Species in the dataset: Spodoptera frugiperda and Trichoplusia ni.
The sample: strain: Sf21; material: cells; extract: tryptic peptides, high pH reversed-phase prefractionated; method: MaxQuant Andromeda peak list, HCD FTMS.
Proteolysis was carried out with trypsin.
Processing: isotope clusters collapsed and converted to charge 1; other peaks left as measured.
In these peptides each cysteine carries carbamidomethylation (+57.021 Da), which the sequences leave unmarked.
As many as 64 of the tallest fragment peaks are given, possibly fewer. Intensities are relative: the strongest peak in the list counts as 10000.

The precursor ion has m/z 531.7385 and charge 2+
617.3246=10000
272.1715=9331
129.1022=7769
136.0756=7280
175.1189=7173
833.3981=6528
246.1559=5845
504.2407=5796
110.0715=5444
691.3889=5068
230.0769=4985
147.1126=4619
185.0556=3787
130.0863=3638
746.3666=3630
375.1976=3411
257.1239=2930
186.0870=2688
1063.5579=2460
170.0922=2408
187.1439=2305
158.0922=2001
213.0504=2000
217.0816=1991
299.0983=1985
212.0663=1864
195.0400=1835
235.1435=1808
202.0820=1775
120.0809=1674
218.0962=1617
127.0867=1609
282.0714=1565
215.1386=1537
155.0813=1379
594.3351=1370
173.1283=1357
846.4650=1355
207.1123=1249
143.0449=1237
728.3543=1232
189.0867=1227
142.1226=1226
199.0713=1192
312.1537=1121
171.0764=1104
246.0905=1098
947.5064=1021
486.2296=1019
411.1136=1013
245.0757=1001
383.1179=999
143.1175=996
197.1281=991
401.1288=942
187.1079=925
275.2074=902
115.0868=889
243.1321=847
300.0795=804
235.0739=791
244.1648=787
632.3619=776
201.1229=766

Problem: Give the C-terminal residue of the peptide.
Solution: The residue is arginine (R).

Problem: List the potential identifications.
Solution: DNSELEEAR (prob. 99%)

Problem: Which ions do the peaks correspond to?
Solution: 617.32 y5, 175.12 y1, 833.40 y7, 246.16 y2, 504.24 y4, 230.08 b2, 746.37 y6, 375.20 y3, 158.09 y1-NH3, 213.05 b2-NH3, 299.10 b3-H2O, 212.07 b2-H2O, 202.08 a2, 728.35 y6-H2O, 486.23 y4-H2O, 300.08 b3-NH3